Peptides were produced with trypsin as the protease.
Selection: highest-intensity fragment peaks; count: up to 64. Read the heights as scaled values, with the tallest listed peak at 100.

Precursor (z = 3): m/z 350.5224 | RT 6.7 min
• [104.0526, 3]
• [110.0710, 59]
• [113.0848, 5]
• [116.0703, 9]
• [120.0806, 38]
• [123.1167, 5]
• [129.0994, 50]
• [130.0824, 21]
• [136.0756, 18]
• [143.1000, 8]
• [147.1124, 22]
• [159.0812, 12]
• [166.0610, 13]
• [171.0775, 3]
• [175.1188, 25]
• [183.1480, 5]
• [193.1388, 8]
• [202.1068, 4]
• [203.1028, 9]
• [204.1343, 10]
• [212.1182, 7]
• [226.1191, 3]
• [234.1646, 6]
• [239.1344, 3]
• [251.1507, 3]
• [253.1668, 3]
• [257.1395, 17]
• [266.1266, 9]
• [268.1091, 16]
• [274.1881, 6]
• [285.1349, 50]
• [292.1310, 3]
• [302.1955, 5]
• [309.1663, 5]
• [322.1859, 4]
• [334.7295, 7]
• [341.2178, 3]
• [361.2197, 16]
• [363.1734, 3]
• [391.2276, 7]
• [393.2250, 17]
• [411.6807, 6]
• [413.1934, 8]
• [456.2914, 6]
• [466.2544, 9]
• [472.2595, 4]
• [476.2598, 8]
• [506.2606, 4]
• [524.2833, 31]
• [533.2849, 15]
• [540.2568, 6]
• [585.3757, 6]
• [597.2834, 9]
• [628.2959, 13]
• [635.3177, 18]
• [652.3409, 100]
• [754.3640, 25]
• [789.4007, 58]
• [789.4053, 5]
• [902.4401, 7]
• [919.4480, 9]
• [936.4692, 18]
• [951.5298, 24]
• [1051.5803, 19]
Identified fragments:
ion	m/z
immonium H	110.0710
immonium F	120.0806
immonium Y	136.0756
y1+	175.1188
FH-CO internal	257.1395
HQ internal	266.1266
y2+	274.1881
FH internal	285.1349
QY internal	292.1310
y3+	361.2197
FHQ internal	413.1934
y4+	524.2833
y5-NH3+	635.3177
y5+	652.3409
y6+	789.4007
y7-NH3+	919.4480
y7+	936.4692
Ranking:
- IFHQYSVR | 99%
Chemical formula: C49H72N14O12 | Monoisotopic mass: 1048.5454 Da | Share of listed intensity explained: 52% | Cleavages seen: 7 of 7 | Observed mass: 1048.545 Da | Order not fixed by the main ion series: none